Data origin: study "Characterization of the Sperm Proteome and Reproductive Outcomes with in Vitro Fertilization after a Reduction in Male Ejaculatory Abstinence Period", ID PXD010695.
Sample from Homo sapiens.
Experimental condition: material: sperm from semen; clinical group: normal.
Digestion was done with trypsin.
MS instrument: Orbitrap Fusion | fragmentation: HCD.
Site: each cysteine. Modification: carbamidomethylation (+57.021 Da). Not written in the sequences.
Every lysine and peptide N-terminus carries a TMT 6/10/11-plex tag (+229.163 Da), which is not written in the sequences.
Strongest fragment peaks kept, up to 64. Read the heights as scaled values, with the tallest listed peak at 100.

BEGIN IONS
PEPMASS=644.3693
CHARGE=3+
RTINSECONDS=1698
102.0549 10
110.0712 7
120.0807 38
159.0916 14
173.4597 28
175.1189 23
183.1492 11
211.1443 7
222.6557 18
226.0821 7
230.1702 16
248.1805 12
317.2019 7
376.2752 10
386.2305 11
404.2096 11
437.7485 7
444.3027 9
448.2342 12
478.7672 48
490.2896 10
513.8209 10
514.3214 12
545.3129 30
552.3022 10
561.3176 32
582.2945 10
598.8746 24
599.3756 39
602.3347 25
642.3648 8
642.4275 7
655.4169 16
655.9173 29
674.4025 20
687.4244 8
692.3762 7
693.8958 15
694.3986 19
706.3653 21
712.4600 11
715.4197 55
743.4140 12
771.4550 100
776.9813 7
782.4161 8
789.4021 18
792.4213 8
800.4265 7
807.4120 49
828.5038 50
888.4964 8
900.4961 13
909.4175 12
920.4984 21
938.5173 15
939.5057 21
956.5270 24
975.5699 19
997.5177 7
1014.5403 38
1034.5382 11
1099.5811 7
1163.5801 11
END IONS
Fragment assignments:
120.0807 → immonium F
175.1189 → y1
222.6557 → y3(2+)
230.1702 → whole tag
317.2019 → b1
444.3027 → y3
478.7672 → y9(2+)
545.3129 → b3
552.3022 → y10(2+)
602.3347 → b4
687.4244 → a5
693.8958 → y13(2+)
694.3986 → y13(2+) iso1
715.4197 → b5
828.5038 → b6
938.5173 → y9-H2O
939.5057 → y9-NH3
956.5270 → y9
975.5699 → b7
ID: SIN[Deamidated]GILFPGGSVDLRR
Assignment confidence: high
PTMs: deamidation on N3
Elemental formula: C83[13C]4H144N23[15N]O25
Backbone bonds with an ion: 8 of 15
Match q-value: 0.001
Order not shown by the fragments: I2-N3, P8-D13, L14-R15